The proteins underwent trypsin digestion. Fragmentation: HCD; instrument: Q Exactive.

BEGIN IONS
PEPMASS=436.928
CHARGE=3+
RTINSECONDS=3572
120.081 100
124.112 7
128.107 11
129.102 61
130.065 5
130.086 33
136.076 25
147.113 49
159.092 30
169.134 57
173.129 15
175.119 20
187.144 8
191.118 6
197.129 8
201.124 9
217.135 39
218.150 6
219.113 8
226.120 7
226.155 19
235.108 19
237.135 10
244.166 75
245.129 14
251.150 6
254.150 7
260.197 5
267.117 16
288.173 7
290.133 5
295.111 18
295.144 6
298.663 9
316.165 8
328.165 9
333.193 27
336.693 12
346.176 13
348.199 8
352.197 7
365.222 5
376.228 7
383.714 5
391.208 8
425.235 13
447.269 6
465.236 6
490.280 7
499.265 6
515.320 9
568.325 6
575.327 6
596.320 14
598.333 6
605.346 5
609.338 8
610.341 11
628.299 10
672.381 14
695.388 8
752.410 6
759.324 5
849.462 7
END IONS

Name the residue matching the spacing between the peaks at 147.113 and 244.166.
The interval measures 97.053 and matches proline (P), residue mass 97.053.

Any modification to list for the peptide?
Nope.

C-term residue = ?
K (lysine).

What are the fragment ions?
m/z 147.113: y1 +K
m/z 244.166: y2 +P
m/z 515.320: y5 +ATV
m/z 376.228: y7++ +HV
m/z 197.129: b2 +VP
m/z 695.388: b6
m/z 348.199: b6++
m/z 129.102: y1-H2O
m/z 130.086: y1-NH3
m/z 226.155: y2-H2O
m/z 169.134: a2
m/z 328.165: int. PFT-H2O
m/z 346.176: int. PFT
m/z 352.197: int. TLH
m/z 499.265: int. FTLH
m/z 596.320: int. PFTLH
m/z 120.081: immonium F

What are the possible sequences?
1. VPFTLHVATVPK - 99%

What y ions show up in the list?
y1, y2, y5 and y7.